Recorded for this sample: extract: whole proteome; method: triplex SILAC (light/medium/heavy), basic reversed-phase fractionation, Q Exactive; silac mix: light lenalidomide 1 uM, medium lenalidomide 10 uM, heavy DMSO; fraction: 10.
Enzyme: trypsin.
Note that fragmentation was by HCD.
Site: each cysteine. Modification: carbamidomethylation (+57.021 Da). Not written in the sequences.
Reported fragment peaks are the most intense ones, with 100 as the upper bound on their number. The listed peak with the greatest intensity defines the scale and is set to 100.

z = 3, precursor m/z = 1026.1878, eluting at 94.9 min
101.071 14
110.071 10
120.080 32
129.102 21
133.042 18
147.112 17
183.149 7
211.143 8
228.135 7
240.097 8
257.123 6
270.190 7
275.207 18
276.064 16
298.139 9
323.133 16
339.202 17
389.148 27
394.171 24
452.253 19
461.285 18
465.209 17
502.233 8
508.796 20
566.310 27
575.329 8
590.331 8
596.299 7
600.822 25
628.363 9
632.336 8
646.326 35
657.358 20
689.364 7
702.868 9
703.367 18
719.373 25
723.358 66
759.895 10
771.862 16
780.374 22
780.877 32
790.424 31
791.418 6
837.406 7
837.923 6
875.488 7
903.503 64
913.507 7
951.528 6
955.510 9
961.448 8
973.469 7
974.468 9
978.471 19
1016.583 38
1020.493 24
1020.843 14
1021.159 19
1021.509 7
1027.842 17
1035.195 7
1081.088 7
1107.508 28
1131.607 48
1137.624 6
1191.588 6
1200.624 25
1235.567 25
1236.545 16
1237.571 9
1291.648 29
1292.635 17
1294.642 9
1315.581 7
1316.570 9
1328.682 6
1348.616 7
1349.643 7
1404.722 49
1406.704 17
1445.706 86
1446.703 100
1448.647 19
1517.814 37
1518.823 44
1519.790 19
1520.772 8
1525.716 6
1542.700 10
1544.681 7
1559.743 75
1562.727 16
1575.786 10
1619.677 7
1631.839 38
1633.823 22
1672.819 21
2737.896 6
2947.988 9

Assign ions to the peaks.
immonium Q = 101.07 | immonium F = 120.08 | y1-H2O = 129.10 | immonium C(cam) = 133.04 | y1 = 147.11 | internal-PL-CO = 183.15 | internal-PL = 211.14 | internal-IN = 228.14 | b2 = 270.19 | y2 = 275.21 | internal-DC = 276.06 | internal-PLQ = 339.20 | internal-IDC = 389.15 | b8^2 = 452.25 | y3 = 461.29 | internal-LIDC = 502.23 | b9^2 = 508.80 | b10^2 = 566.31 | y4 = 590.33 | internal-PLQEQ = 596.30 | b11^2 = 646.33 | b12^2 = 702.87 | b6 = 719.37 | y11^2 = 723.36 | y12-NH3^2 = 771.86 | y12^2 = 780.37 | y12^2+i = 780.88 | b7 = 790.42 | b8 = 903.50 | y7-NH3 = 961.45 | y15^2 = 973.47 | y7 = 978.47 | b9 = 1016.58 | y8 = 1107.51 | b10 = 1131.61 | y9 = 1235.57 | b11 = 1291.65 | b12 = 1404.72 | y11 = 1445.71 | y11+i = 1446.70 | b13 = 1517.81 | b13+i = 1518.82 | y12-NH3 = 1542.70 | y12 = 1559.74 | b14 = 1631.84 | y13 = 1672.82

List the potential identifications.
LRQFSSALIDCLINPLQEQMEEWKK
How sure: very strong